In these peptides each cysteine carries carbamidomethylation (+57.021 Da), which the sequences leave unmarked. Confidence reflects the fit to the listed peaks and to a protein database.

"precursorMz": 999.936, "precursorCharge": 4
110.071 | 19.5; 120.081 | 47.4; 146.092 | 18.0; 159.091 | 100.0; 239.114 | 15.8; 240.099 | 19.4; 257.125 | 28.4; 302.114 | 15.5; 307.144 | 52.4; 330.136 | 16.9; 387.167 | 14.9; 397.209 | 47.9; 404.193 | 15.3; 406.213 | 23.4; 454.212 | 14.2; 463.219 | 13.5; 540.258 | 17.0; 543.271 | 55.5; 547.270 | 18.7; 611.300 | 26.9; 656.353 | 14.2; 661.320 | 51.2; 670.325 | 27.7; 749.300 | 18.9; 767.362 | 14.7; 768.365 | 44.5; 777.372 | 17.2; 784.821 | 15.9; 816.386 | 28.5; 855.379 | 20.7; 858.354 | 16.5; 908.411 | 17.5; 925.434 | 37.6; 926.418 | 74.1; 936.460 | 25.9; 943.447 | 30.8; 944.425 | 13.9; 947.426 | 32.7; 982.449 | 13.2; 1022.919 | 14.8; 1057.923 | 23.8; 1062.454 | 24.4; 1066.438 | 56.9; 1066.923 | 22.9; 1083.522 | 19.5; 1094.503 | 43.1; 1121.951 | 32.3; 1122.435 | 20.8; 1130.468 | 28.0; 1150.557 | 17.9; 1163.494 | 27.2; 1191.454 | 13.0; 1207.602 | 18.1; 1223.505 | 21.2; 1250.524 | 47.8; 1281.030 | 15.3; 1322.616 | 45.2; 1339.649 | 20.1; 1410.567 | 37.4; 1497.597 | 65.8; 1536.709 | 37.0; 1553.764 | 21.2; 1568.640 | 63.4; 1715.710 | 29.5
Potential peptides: unassigned

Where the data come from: Sample organism: Mus musculus. Conditions of this sample: strain: Flp-In T-REx 293; material: cells; genotype: TBLR1 knockout; treatment: bait: wild-type TBLR1-mCherry. The protease used was trypsin. Fragmentation type: HCD.